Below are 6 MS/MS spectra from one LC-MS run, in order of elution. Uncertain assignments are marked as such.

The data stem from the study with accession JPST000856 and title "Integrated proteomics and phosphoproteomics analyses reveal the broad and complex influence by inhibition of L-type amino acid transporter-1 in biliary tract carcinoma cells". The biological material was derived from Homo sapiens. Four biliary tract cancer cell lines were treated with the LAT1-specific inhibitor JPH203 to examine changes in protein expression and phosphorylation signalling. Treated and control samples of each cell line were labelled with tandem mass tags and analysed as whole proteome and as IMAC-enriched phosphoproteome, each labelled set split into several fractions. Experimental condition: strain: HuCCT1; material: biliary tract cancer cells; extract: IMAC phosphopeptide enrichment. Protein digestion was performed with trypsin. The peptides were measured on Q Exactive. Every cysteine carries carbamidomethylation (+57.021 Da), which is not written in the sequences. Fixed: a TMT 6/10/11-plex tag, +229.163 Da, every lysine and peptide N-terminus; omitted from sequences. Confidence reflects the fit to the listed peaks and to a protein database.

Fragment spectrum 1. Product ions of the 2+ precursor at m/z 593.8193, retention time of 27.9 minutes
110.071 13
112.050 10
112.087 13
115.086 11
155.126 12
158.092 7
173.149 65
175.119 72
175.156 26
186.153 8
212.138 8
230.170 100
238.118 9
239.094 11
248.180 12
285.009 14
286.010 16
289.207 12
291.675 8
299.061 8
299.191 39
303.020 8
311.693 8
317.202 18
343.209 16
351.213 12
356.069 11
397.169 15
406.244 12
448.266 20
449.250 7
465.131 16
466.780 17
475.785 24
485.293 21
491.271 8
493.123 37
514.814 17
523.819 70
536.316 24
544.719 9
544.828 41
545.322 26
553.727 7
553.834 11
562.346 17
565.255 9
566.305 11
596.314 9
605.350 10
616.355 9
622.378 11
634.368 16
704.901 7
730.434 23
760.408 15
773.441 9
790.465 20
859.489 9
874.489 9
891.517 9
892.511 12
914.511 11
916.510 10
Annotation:
  175.119 y(1) +R
  622.378 y(5)
  311.693 y(5) 2+
  790.465 y(7) +PA
  397.169 b(1) +S(ph)
  565.255 b(3) +PA
  158.092 y(1)-NH3
  351.213 y(3)-H2O
  605.350 y(5)-NH3
  773.441 y(7)-NH3
  544.828 parent-H3PO4 2+
  112.087 imm(R-NH3)
  230.170 tag ion
Match: S(ph)PAPRPPR
Confidence in the match: strong
Other candidates: none in contention
Modifications: phosphorylation on S1
Share of listed intensity explained: 28%
Protein match: Matrix metalloproteinase-14 (MMP14, P50281)
Position in protein: 2-9
Measured neutral mass: 1185.624 Da
Order not shown by the fragments: P2-A3, P4-P7

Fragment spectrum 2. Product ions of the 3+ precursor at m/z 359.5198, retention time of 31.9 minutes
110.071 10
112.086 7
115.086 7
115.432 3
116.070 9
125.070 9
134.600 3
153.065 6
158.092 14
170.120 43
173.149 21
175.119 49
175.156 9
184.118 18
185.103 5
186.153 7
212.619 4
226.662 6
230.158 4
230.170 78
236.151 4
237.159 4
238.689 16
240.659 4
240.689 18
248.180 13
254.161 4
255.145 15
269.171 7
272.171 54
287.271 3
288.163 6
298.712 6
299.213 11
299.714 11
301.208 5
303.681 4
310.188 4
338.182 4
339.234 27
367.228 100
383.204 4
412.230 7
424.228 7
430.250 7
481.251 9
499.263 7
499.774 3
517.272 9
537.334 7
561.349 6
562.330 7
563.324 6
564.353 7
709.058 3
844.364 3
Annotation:
  175.119 y(1) +R
  272.171 y(2) +P
  367.228 b(1) +H
  184.118 b(1) 2+
  240.659 b(2) 2+ +L
  537.334 b(3) +G
  269.171 b(3) 2+
  158.092 y(1)-NH3
  254.161 y(2)-H2O
  255.145 y(2)-NH3
  499.263 y(5)-H3PO4
  303.681 b(4)-H3PO4 2+
  339.234 a(1)
  110.071 imm(H)
  112.086 imm(R-NH3)
  230.170 tag ion
Match: HLGS(ph)TPR
Confidence in the match: moderate
Other candidates: HLGST(ph)PR (very weak)
Positional isomers that this scan does not fully resolve.
Protein match: Pre-mRNA-splicing factor ATP-dependent RNA helicase PRP16 (DHX38, Q92620)
Position in protein: 283-289
Measured neutral mass: 1075.538 Da

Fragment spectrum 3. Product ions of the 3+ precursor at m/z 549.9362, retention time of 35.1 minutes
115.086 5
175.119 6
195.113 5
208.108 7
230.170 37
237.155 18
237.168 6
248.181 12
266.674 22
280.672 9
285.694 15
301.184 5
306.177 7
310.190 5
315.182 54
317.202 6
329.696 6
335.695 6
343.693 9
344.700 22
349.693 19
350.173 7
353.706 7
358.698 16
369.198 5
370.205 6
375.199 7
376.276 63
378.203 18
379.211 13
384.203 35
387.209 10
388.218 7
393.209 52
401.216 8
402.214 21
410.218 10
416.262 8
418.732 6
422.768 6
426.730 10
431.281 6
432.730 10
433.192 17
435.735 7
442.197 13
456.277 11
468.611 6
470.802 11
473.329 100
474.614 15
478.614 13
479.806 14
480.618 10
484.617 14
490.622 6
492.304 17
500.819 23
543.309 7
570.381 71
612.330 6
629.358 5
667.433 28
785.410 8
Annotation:
  376.276 y(1) +K
  473.329 y(2) +P
  237.168 y(2) 2+
  570.381 y(3) +P
  285.694 y(3) 2+
  667.433 y(4) +P
  317.202 b(1) +S
  237.155 b(2) 2+ +R
  280.672 b(3) 2+ +S
  456.277 b(2)-NH3
  543.309 b(3)-NH3
  629.358 b(4)-H3PO4
  315.182 b(4)-H3PO4 2+
  358.698 b(5)-H3PO4 2+
  442.197 b(6)-H3PO4 2+
  195.113 int. PP
  230.170 tag ion
Match: SRSS(ph)SS(ph)PPPK
Confidence in the match: strong
Other candidates: SRSSS(ph)S(ph)PPPK (very weak)
Positional isomers that this scan does not fully resolve.
Modifications: phosphorylation on S4 and phosphorylation on S6
Share of listed intensity explained: 46%
Protein match: Serine/arginine repetitive matrix protein 2 (SRRM2, Q9UQ35)
Position in protein: 815-824
Measured neutral mass: 1646.787 Da
Order not shown by the fragments: S4-S6

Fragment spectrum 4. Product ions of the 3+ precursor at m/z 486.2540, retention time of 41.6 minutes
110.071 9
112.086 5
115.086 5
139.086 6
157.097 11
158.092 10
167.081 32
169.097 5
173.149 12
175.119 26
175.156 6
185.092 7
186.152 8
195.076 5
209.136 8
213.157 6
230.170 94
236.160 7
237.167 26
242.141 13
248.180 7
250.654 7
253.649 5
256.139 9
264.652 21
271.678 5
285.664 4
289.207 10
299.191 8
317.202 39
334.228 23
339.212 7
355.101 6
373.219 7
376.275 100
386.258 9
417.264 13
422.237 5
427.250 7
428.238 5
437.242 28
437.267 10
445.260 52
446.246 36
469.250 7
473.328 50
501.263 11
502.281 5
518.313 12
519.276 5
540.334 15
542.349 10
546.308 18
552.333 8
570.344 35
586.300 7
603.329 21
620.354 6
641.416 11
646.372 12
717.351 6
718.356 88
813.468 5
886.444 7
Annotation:
  376.275 y(1) +K
  473.328 y(2) +P
  237.167 y(2) 2+
  317.202 b(1) +S
  445.260 b(2) +Q
  546.308 b(3) +T
  603.329 b(4) +G
  718.356 b(5) +D
  542.349 y(3)-H3PO4
  271.678 y(3)-H3PO4 2+
  641.416 y(4)-H3PO4
  813.468 y(6)-H3PO4
  427.250 b(2)-H2O
  428.238 b(2)-NH3
  586.300 b(4)-NH3
  886.444 b(7)-H3PO4
  289.207 a(1)
  417.264 a(2)
  518.313 a(3)
  230.170 tag ion
Match: SQTGDVS(ph)PK
Confidence in the match: very strong
Other candidates: none in contention
Modifications: phosphorylation on S7
Share of listed intensity explained: 55%
Protein match: Arf-GAP with SH3 domain, ANK repeat and PH domain-containing protein 1 (ASAP1, Q9ULH1)
Position in protein: 1002-1010
Measured neutral mass: 1455.740 Da
Order not shown by the fragments: V6-S7

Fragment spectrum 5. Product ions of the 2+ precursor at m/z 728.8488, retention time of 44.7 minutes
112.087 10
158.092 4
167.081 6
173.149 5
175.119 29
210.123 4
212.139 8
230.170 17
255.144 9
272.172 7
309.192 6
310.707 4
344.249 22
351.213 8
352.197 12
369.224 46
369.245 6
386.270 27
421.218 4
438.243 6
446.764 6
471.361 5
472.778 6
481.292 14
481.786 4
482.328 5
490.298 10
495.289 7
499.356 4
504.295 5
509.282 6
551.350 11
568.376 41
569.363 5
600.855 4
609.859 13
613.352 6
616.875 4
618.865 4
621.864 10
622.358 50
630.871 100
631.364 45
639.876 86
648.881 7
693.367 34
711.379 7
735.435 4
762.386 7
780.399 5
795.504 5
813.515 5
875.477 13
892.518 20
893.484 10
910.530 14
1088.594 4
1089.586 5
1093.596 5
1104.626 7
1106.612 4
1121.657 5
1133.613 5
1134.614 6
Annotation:
  175.119 y(1) +R
  272.172 y(2) +P
  369.224 y(3) +P
  386.270 b(1) +R
  499.356 b(2) +L
  158.092 y(1)-NH3
  255.144 y(2)-NH3
  351.213 y(3)-H2O
  352.197 y(3)-NH3
  438.243 y(4)-H3PO4
  509.282 y(5)-H3PO4
  693.367 y(7)-H3PO4
  482.328 b(2)-NH3
  568.376 b(3)-H3PO4
  471.361 a(2)
  112.087 imm(R-NH3)
  230.170 tag ion
Match: RLS(ph)PSAS(ph)PPR
Confidence in the match: strong
Other candidates: RLS(ph)PS(ph)ASPPR (very weak)
Positional isomers that this scan does not fully resolve.
Modifications: phosphorylation on S3 and phosphorylation on S7
Share of listed intensity explained: 31%
Protein match: Serine/arginine repetitive matrix protein 1 (SRRM1, Q8IYB3)
Position in protein: 387-396
Measured neutral mass: 1455.683 Da
Order not shown by the fragments: S3-S7

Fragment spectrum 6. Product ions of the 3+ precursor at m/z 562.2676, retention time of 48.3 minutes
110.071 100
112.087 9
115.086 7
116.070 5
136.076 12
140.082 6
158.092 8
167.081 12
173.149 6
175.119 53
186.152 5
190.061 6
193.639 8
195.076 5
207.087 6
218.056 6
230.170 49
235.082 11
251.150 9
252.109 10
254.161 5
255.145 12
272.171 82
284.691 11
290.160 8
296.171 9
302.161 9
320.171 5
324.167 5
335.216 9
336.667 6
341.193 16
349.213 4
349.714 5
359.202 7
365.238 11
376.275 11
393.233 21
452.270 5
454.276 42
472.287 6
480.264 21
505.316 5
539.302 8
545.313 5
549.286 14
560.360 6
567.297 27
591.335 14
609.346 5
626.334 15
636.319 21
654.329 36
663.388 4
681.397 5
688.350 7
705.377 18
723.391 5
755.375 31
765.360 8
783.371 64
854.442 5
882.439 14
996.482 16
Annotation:
  175.119 y(1) +R
  272.171 y(2) +P
  393.233 b(1) +Y
  480.264 b(2) +S
  567.297 b(3) +S
  654.329 b(4) +S
  783.371 b(5) +E
  882.439 b(6) +V
  996.482 b(7) +N
  158.092 y(1)-NH3
  254.161 y(2)-H2O
  255.145 y(2)-NH3
  341.193 y(3)-H3PO4
  454.276 y(4)-H3PO4
  591.335 y(5)-H3PO4
  296.171 y(5)-H3PO4 2+
  705.377 y(6)-H3PO4
  549.286 b(3)-H2O
  636.319 b(4)-H2O
  765.360 b(5)-H2O
  365.238 a(1)
  452.270 a(2)
  539.302 a(3)
  626.334 a(4)
  755.375 a(5)
  854.442 a(6)
  251.150 int. HL
  252.109 int. NH
  110.071 imm(H)
  112.087 imm(R-NH3)
  136.076 imm(Y)
  230.170 tag ion
Match: YSSSEVNHLS(ph)PR
Confidence in the match: very strong
Other candidates: none in contention
Modifications: phosphorylation on S10
Share of listed intensity explained: 78%
Protein match: Discoidin, CUB and LCCL domain-containing protein 2 (DCBLD2, Q96PD2)
Position in protein: 597-608
Measured neutral mass: 1683.781 Da
Order not shown by the fragments: H8-S10